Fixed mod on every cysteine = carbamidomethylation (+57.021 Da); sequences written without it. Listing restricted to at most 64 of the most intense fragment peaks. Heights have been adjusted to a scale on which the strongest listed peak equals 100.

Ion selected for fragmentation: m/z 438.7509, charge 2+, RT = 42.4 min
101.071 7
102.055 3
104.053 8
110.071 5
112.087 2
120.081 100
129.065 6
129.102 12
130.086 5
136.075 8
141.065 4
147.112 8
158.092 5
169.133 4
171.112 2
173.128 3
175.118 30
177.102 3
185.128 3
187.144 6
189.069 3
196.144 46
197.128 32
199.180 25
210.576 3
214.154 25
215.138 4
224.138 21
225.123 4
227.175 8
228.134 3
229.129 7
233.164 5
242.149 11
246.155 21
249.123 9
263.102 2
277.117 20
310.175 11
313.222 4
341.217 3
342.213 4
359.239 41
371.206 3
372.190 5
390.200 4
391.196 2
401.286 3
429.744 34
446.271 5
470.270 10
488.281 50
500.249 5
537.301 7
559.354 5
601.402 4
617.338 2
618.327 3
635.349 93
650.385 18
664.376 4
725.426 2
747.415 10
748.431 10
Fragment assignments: imm(F) = 120.081, y5 = 635.349, y4 = 488.281, y3 = 359.239, precursor-H2O++ = 429.744, y1 = 175.118, a2 = 214.154, y2 = 246.155, b2-H2O = 224.138, int FE = 277.117, b2 = 242.149, y6 = 748.431, y4-H2O = 470.270, int FE-CO = 249.123, a1 = 101.071, y2-NH3 = 229.129, b3-NH3 = 372.190, y1-NH3 = 158.092, b4-H2O = 500.249, b2-NH3 = 225.123, y3-NH3 = 342.213, int LFE = 390.200, y5-NH3 = 618.327, int IA = 185.128, imm(E) = 102.055, b3-H2O = 371.206, imm(R-NH3) = 112.087, y5-H2O = 617.338
Assignment: QLFEIAR
ID confidence: firm
Modifications: none | Chemical formula: C40H65N11O11 | Calculated monoisotopic mass: 875.4865 Da | Mass error: +0.8 ppm | Intensity explained: 65% | Protein: vesicle-fusing ATPase (LOC116298552, A0A6P8I6G7) | Position in protein: 215-221 | Measured neutral mass: 875.487 Da

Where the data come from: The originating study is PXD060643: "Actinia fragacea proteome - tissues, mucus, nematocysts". Material from Actinia fragacea was analysed. Conditions of this sample: material: nematocysts; extract: SDT buffer protein extract, trypsin digest. Protease for the digest: trypsin. The instrument used was Q Exactive HF.